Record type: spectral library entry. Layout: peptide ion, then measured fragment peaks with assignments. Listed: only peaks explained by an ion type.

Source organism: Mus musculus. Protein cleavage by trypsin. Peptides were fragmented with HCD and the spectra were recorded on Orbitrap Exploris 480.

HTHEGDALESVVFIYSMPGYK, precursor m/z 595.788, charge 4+
239.115 = 8 <b2>;
374.656 = 18 <b7^2+>;
431.197 = 16 <b8^2+>;
464.250 = 64 <y4>;
495.721 = 22 <b9^2+>;
530.227 = 100 <b10-H2O^2+>;
539.229 = 41 <b10^2+>;
579.760 = 37 <b11-H2O^2+>;
588.770 = 14 <b11^2+>;
638.300 = 16 <b12^2+>;
827.375 = 11 <y7-H2O>;
845.387 = 45 <y7>;
958.466 = 11 <y8>;
1059.451 = 20 <b10-H2O>;
1105.548 = 14 <y9>
Posterior probability: 99%